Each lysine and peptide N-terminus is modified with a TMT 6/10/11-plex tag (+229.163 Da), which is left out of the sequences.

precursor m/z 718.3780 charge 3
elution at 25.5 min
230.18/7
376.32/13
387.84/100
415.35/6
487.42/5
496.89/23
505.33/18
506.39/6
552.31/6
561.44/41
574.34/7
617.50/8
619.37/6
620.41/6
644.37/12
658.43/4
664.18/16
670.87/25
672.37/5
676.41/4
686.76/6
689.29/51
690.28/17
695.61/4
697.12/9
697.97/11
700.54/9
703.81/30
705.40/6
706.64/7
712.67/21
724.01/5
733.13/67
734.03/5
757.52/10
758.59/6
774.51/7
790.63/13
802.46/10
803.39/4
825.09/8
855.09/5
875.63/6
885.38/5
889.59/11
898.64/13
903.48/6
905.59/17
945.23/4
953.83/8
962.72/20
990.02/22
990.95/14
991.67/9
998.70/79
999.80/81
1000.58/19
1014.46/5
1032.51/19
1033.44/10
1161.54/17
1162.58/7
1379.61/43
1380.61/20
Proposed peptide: NTEDLTEEW[Dioxidation]LREK 0.90
Chemical formula: C87[13C]8H151N21[15N]2O33
Calculated monoisotopic mass: 2152.1054 Da
Precursor error: +3.2 ppm
Organism: Homo sapiens
Order not fixed by the main ion series: L10-R11
Ion assignments: 376.32 = y1; 387.84 = y4²⁺; 496.89 = y5²⁺; 505.33 = y2; 506.39 = y2 M+1; 552.31 = y6-H2O²⁺; 561.44 = y6²⁺; 574.34 = b3; 644.37 = y3-NH3; 672.37 = b4-NH3; 676.41 = y8²⁺; 689.29 = b4; 712.67 = p-H2O³⁺; 724.01 = y9-H2O²⁺; 733.13 = y9²⁺; 757.52 = y4-NH3; 758.59 = y4-NH3 M+1; 774.51 = y4; 790.63 = y10²⁺; 802.46 = b5; 803.39 = b5 M+1; 825.09 = b11²⁺; 855.09 = y11²⁺; 885.38 = b6-H2O; 889.59 = b12²⁺; 903.48 = b6; 905.59 = y12²⁺; 1014.46 = b7-H2O; 1032.51 = b7; 1033.44 = b7 M+1; 1161.54 = b8; 1162.58 = b8 M+1; 1379.61 = b9; 1380.61 = b9 M+1

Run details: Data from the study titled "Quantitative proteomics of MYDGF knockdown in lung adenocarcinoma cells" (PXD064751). Source organism: Homo sapiens. Proteins were cut into peptides with trypsin. Instrument: Orbitrap Fusion Lumos, CID. Low-resolution MS/MS; allow 0.5 m/z on fragment masses.